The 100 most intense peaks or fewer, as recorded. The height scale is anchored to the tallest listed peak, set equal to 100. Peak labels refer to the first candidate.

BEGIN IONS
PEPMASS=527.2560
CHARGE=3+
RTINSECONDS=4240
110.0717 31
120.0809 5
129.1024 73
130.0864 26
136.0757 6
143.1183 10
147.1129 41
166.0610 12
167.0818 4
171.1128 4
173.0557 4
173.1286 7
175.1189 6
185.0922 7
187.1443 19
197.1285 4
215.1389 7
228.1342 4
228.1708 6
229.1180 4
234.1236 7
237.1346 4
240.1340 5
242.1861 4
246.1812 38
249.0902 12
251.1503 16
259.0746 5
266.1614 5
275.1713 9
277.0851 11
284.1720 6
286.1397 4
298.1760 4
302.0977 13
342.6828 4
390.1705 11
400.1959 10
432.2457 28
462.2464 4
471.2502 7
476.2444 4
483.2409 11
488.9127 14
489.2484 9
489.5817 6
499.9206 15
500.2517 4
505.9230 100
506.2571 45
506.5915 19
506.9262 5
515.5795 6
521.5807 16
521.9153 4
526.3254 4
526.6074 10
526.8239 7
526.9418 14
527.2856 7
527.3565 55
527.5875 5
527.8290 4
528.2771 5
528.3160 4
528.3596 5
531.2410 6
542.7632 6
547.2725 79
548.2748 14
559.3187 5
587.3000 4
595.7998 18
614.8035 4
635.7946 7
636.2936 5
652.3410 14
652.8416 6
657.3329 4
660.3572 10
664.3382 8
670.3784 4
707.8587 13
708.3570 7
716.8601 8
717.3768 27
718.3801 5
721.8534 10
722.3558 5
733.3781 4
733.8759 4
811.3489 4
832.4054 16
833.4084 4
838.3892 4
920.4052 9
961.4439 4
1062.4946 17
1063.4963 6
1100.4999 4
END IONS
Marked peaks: 147.1129 y1 | 246.1812 y2 | 432.2457 y4 | 547.2725 y5 | 660.3572 y6 | 717.3768 y7 | 832.4054 y8 | 961.4439 y9 | 1062.4946 y10 | 595.7998 y11(2+) | 652.3410 y12(2+) | 716.8601 y13(2+) | 277.0851 b2 | 390.1705 b3 | 920.4052 b8 | 129.1024 y1-H2O | 130.0864 y1-NH3 | 228.1708 y2-H2O | 707.8587 y13-H2O(2+) | 259.0746 b2-H2O | 249.0902 a2 | 505.9230 prec-CH4SO(3+) | 521.5807 prec-NH3(3+) | 286.1397 internal-DGL | 302.0977 internal-EDG | 506.2571 prec-CH4SO(3+) M+1 | 506.5915 prec-CH4SO(3+) M+2 | 506.9262 prec-CH4SO(3+) M+3 | 521.9153 prec-NH3(3+) M+1 | 548.2748 y5 M+1 | 652.8416 y12(2+) M+1 | 708.3570 y13-H2O(2+) M+1 | 718.3801 y7 M+1 | 833.4084 y8 M+1 | 1063.4963 y10 M+1
Candidate: M(+15.99)EIKTEDGLDGEVK, probability 0.99
PTMs: oxidation on M1
Chemical formula: C65H110N16O27S
Theoretical neutral mass: 1578.7447 Da
Error: +0.9 ppm
Share of listed intensity explained: 59%
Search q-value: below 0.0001
Species: Drosophila melanogaster
Observed mass: 1578.746 Da
Stretches of unproven order: G11-E12

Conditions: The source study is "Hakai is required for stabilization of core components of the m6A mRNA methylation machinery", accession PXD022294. organism=Drosophila melanogaster. Digest: trypsin. Tandem mass spectra were obtained on Q Exactive Plus by means of HCD fragmentation.